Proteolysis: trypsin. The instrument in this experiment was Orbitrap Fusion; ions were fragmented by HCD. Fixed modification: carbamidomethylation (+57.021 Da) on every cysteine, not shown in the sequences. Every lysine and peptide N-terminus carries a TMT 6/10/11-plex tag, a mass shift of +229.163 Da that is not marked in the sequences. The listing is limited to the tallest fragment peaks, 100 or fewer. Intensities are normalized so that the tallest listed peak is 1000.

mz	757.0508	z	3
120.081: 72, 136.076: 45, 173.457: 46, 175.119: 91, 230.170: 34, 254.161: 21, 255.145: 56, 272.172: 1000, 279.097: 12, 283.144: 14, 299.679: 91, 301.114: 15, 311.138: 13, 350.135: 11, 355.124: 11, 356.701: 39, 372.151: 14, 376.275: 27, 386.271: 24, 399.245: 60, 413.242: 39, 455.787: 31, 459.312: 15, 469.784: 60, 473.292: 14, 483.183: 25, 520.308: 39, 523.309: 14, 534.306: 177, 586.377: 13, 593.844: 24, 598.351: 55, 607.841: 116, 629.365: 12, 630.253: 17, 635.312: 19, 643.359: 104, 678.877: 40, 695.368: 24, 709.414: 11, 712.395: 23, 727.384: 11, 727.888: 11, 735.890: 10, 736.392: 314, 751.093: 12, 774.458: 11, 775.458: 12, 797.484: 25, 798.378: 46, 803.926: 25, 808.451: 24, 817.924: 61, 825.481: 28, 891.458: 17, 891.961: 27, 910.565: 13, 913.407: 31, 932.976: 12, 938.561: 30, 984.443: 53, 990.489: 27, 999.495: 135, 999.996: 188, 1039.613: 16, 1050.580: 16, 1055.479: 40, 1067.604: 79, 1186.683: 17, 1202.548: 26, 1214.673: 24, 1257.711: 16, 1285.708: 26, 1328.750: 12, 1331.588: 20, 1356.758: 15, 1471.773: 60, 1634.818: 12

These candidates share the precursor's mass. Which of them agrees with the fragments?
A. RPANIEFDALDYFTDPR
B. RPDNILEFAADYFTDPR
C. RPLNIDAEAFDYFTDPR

Candidate B.

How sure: 99%
Fragment matches: {"120.081": "immonium F", "136.076": "immonium Y", "175.119": "y1", "230.170": "cleaved tag", "254.161": "y2-H2O", "255.145": "y2-NH3", "272.172": "y2", "279.097": "internal DY", "283.144": "internal YF-CO", "299.679": "b3^2", "311.138": "internal YF", "350.135": "internal ADY", "356.701": "b4^2", "386.271": "b1", "413.242": "b5^2", "469.784": "b6^2", "534.306": "b7^2", "598.351": "b3", "607.841": "b8^2", "635.312": "y5", "643.359": "b9^2", "678.877": "b10^2", "695.368": "b4-NH3", "712.395": "b4", "727.384": "b11-H2O^2", "727.888": "b11-H2O^2+i", "736.392": "b11^2", "797.484": "a5", "798.378": "y6", "808.451": "b5-NH3", "817.924": "b12^2", "825.481": "b5", "891.458": "b13^2", "891.961": "b13^2+i", "910.565": "a6", "913.407": "y7", "932.976": "b14-H2O^2", "938.561": "b6", "984.443": "y8", "990.489": "b15-H2O^2", "999.495": "b15^2", "999.996": "b15^2+i", "1039.613": "a7", "1050.580": "b7-NH3", "1055.479": "y9", "1067.604": "b7", "1186.683": "a8", "1202.548": "y10", "1214.673": "b8", "1257.711": "a9", "1285.708": "b9", "1328.750": "a10", "1331.588": "y11", "1356.758": "b10", "1471.773": "b11"}